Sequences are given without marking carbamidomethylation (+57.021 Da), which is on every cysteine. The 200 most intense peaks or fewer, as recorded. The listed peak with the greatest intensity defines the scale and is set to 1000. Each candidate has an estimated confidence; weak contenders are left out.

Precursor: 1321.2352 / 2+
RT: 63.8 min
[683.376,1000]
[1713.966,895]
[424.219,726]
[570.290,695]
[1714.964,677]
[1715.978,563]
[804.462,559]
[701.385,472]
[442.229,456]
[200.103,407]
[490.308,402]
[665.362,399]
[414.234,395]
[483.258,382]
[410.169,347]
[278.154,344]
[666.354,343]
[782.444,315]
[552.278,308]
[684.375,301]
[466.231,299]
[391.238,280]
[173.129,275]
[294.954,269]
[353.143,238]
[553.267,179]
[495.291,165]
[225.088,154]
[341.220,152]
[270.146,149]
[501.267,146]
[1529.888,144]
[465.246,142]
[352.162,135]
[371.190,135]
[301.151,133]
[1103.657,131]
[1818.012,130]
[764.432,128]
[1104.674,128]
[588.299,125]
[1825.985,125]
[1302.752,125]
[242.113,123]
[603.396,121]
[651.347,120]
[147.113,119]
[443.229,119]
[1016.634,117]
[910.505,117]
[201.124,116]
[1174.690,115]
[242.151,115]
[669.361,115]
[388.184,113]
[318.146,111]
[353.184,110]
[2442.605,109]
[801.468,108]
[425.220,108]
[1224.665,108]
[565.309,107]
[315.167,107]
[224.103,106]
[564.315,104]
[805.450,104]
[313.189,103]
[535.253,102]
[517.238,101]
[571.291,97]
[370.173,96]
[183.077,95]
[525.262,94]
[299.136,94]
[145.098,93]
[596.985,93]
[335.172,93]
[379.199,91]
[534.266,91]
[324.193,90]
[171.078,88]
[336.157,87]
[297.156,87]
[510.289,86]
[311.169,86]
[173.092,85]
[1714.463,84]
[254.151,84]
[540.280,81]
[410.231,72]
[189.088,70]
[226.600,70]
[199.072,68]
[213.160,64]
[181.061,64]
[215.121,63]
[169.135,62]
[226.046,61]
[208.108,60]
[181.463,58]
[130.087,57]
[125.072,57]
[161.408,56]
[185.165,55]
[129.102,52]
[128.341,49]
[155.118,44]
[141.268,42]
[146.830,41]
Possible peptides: {"SLSTAQLVQPSGGLQASVISNIVLMK": 0.99}
Formula: C115H201N31O37S; Mass error: +1.4 ppm; Intensity explained: 59%; Bond coverage: 15 of 25; Source protein: Pro-interleukin-16 (IL16, Q14005); Species: Homo sapiens; Residues the ladder does not order: S1-L2, S3-Q6, V8-Q9, P10-S11, G12-L14, V18-I19, S20-N21
Fragment matches:
y1: 147.113
y2: 278.154
y3: 391.238
y4: 490.308
y5: 603.396
y7: 804.462
y9: 1016.634
y10: 1103.657
y11: 1174.690
y12: 1302.752
y15: 1529.888
y17: 1713.966
b2: 201.124
b6: 588.299
b7: 701.385
y1-H2O: 129.102
y1-NH3: 130.087
b3-H2O: 270.146
b4-H2O: 371.190
b5-H2O: 442.229
b6-H2O: 570.290
b7-H2O: 683.376
b8-H2O: 782.444
b9-H2O: 910.505
a2: 173.129
int TA-CO: 145.098
int ST-H2O: 171.078
int TA: 173.092
int LV-CO: 185.165
int ST: 189.088
int AQ: 200.103
int LV: 213.160
int PSG-H2O: 224.103
int PSG: 242.113
int QL: 242.151
int ISN-H2O: 297.156
int PSGG: 299.136
int TAQ: 301.151
int AQL: 313.189
int ISN: 315.167
int QLV: 341.220
int QPSG: 370.173
int STAQ: 388.184
int TAQL: 414.234
int PSGGLQ: 540.280
b5-H2O M+1: 443.229
b6-H2O M+1: 571.291
b7-H2O M+1: 684.375
y17 M+1: 1714.964
y17 M+2: 1715.978

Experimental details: The biological source of the sample is Homo sapiens. Digestion enzyme: trypsin. Precursor fragmentation: HCD.